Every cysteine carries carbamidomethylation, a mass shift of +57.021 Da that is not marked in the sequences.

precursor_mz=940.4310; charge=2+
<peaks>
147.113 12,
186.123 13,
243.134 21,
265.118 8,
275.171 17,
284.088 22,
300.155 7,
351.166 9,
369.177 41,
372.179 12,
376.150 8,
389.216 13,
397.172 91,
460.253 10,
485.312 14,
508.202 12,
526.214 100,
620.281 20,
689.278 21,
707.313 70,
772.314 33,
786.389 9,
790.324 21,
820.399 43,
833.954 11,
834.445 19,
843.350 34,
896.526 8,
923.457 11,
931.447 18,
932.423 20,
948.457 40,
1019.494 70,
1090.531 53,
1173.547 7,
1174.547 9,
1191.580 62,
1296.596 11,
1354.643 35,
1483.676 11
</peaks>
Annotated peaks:
y1	147.113
y3	275.171
y4	389.216
y5	460.253
y6	620.281
y7	707.313
y8	820.399
y9	948.457
y10	1019.494
y11	1090.531
y12	1191.580
y13	1354.643
y14	1483.676
b3	284.088
b4	397.172
b5	526.214
b6	689.278
b7	790.324
b11	1173.547
y12-NH3	1174.547
b5-H2O	508.202
b7-H2O	772.314
b8-H2O	843.350
a4	369.177
LE internal	243.134
YT internal	265.118
GLE internal	300.155
Top candidate: EN(-nh3)GLEYTAAQISCANGAK (confidence 70%)

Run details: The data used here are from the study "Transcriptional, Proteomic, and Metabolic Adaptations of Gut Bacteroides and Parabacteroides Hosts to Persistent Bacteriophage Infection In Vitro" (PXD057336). The protein sample was treated with trypsin for digestion. Setup: Orbitrap Exploris 480, HCD.